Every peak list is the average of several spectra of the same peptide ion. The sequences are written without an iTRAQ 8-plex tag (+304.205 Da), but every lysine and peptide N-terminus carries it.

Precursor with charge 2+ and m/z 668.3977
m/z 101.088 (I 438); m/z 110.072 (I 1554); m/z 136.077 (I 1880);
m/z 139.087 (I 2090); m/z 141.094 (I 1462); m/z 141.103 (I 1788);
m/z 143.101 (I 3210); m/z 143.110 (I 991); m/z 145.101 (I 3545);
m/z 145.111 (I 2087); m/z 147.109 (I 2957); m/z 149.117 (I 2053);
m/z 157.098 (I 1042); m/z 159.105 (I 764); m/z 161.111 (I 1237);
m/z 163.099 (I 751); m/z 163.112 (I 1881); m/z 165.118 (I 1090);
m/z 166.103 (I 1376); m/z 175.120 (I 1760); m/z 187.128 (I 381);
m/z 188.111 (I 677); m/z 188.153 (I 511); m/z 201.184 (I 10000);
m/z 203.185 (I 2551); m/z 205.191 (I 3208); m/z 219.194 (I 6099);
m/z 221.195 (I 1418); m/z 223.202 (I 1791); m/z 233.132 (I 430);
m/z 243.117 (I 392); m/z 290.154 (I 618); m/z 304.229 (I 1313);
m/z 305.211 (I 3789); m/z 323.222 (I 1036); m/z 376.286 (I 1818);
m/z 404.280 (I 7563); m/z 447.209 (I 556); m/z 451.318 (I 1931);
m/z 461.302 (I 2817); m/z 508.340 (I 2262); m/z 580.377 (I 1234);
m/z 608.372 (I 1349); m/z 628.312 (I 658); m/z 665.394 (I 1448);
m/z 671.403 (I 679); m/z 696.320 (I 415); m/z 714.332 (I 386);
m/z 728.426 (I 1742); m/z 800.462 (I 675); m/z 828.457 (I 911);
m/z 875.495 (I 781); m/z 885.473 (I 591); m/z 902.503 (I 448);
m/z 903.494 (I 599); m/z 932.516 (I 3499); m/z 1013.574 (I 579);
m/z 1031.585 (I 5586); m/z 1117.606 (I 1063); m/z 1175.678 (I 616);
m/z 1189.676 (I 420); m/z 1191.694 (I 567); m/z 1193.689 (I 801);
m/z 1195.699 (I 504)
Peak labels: 451.318 = y1 | 508.340 = y2 | 671.403 = y3 | 728.426 = y4 | 875.495 = y5 | 932.516 = y6 | 404.280 = b1 | 461.302 = b2 | 608.372 = b3 | 665.394 = b4 | 828.457 = b5 | 885.473 = b6 | 376.286 = a1 | 580.377 = a3 | 800.462 = a5 | 136.077 = Y immonium | 305.211 = tag ion
Proposed sequence: VGFGYGK
Assignment confidence: confident, 99%
Chemical formula: C49[13C]14H98N14[15N]2O15 | Intensity explained: 32% | Backbone bonds with an ion: 6 of 6 | Taxon: Escherichia coli | Order not shown by the fragments: none

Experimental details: Organism of origin: Escherichia coli. Fragmentation: HCD.